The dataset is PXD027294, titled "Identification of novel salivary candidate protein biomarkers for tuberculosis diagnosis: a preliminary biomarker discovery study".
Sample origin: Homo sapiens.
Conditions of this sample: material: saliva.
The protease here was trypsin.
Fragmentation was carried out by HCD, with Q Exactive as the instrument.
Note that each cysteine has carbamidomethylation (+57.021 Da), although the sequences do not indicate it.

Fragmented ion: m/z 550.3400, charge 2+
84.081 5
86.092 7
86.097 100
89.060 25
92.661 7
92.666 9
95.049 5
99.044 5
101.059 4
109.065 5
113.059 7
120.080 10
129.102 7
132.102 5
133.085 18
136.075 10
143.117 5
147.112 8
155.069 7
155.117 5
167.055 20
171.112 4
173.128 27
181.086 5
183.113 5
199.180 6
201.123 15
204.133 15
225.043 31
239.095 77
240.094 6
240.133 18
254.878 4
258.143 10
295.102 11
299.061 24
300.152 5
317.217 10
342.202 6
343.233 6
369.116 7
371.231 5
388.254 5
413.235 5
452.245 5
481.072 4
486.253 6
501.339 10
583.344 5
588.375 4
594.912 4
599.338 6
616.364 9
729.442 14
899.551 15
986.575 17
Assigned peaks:
y1 +K: 147.112
y2 +G: 204.133
y3 +L: 317.217
y4 +A: 388.254
y5 +L: 501.339
y6 +D: 616.364
y7 +L: 729.442
y9 +GL: 899.551
y10 +S: 986.575
b2 +LS: 201.123
b3 +G: 258.143
b4 +L: 371.231
b6 +LD: 599.338
y1-H2O: 129.102
b2-H2O: 183.113
b3-H2O: 240.133
a2: 173.128
a4: 343.233
internal GL-CO: 143.117
internal GL: 171.112
internal DLA: 300.152
internal LLD: 342.202
internal LDLA: 413.235
immonium K-NH3: 84.081
immonium L/I: 86.097
Call: LSGLLDLALGK
Chance of being right: 0.99
Not ruled out: nothing close
Modified residues: none
Error: +0.5 ppm
Share of listed intensity explained: 49%
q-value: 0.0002
From protein: Alpha-amylase 1A (AMY1A, P0DUB6)
Taxon: Homo sapiens